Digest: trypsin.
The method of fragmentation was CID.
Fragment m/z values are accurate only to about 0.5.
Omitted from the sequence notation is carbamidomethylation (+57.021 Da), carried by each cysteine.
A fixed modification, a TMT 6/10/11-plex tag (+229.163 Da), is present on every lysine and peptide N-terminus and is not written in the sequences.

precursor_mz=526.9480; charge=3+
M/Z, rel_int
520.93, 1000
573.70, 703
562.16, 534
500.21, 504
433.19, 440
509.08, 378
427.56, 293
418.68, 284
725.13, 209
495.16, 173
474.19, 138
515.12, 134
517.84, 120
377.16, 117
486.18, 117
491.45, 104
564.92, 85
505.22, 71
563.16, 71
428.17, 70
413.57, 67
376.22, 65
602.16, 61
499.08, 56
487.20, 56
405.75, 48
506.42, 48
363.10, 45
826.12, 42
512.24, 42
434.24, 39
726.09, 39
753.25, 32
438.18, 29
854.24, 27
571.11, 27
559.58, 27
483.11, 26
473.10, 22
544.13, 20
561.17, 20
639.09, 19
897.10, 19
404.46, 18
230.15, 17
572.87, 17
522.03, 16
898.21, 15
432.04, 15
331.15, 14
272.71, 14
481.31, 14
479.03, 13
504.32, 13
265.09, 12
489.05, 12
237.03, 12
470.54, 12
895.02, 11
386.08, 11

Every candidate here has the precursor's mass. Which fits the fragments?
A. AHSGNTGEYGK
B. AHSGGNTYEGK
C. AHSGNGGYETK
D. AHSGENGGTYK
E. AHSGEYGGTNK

B fits best. The b and y ions that match come to 11 for A, 19 for B, 11 for C, 9 for D and 7 for E.

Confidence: 99%
Peak labels:
  376.22 y(1)
  433.19 y(2)
  562.16 y(3)
  725.13 y(4)
  363.10 y(4)++
  413.57 y(5)++
  499.08 y(7)++
  571.11 y(9)++
  438.18 b(2)
  753.25 b(6)
  377.16 b(6)++
  854.24 b(7)
  427.56 b(7)++
  509.08 b(8)++
  573.70 b(9)++
  602.16 b(10)++
  418.68 b(7)-H2O++
  500.21 b(8)-H2O++
  564.92 b(9)-H2O++
  520.93 precursor-H2O+++
  434.24 y(2) isotope
  563.16 y(3) isotope
  726.09 y(4) isotope